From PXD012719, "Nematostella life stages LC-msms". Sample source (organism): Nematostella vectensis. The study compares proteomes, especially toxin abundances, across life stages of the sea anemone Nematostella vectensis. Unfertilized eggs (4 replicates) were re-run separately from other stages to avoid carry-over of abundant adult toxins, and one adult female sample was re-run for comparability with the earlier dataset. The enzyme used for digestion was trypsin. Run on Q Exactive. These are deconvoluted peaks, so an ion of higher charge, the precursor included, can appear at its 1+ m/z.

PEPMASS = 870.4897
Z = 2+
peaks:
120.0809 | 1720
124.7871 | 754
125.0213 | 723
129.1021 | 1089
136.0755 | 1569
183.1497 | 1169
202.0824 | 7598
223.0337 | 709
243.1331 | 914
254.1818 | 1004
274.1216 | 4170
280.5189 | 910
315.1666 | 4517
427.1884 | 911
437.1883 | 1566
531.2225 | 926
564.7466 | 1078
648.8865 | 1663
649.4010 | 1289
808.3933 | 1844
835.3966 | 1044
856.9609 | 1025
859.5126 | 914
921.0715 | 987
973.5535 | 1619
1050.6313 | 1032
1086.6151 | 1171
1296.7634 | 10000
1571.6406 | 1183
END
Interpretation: SNLEPLLNLMLDIVR
Confidence: probable, 90%
PTMs: none | Elemental formula: C77H134N20O23S | Intensity explained: 53% | Bond coverage: 6 of 14 | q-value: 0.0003 | Species: Nematostella vectensis | Neutral mass: 1738.965 Da
Matched peaks:
m/z 202.08: b2+
m/z 243.13: int. LE
m/z 315.17: b3+
m/z 427.19: b4-NH3+
m/z 648.89: y11++
m/z 859.51: y7+
m/z 973.55: y8+
m/z 1086.62: y9+
m/z 1296.76: y11+